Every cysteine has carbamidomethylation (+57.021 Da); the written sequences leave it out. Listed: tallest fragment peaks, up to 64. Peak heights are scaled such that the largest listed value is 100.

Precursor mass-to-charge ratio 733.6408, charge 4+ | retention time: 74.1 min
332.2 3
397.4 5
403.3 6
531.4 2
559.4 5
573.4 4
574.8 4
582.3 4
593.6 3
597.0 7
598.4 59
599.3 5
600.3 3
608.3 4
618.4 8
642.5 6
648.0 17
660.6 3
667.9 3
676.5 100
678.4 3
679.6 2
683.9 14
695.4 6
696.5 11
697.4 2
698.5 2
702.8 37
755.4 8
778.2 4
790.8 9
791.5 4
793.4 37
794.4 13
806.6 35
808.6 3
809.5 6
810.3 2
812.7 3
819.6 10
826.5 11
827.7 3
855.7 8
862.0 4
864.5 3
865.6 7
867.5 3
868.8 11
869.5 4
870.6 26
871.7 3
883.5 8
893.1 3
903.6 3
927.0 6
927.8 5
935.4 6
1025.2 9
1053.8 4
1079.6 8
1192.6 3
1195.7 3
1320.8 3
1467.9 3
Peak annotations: y6 = 696.5, y7 = 793.4, y7^2 = 397.4, y8 = 864.5, y9 = 935.4, y11 = 1195.7, y11^2 = 598.4, y12^2 = 648.0, y13^2 = 676.5, y15^2 = 806.6, y16^2 = 870.6, y17^2 = 927.0, y19^2 = 1025.2, y19^3 = 683.9, y20^2 = 1053.8, y20^3 = 702.8, b7 = 826.5, b8 = 883.5, b10 = 1079.6, b11 = 1192.6, b12 = 1320.8, b13 = 1467.9, b14^2 = 790.8, b15^2 = 819.6, b16^2 = 868.8, y6-18 = 678.4, b6-18 = 695.4, b7-17 = 809.5, y6 13C = 697.4, y7 13C = 794.4, b7-17 13C = 810.3
Best hit: ELNNEILGPVIQFLGVPYAAPPTGEHR (99%)
Molecular formula: C134H207N35O39
Precursor error: +1.7 ppm
Intensity explained: 77%
Measured neutral mass: 2930.534 Da
Stretches of unproven order: E1-L7, P9-V10, P17-Y18, P22-R27

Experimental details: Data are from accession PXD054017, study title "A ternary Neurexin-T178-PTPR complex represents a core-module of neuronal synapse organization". Species listed for the study: Mus musculus and Rattus norvegicus. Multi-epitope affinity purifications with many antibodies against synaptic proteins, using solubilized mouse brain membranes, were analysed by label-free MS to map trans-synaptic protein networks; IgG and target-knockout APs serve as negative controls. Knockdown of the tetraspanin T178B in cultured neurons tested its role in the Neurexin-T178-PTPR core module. Sample conditions: material: brain membrane fraction; genotype: HA-NLGN1 knock-in; treatment: affinity purification with anti-HA-NLGN1; method: Orbitrap Elite, CID top10. Proteins were proteolysed with trypsin. Fragments were measured at unit resolution, so match them within 0.5 m/z.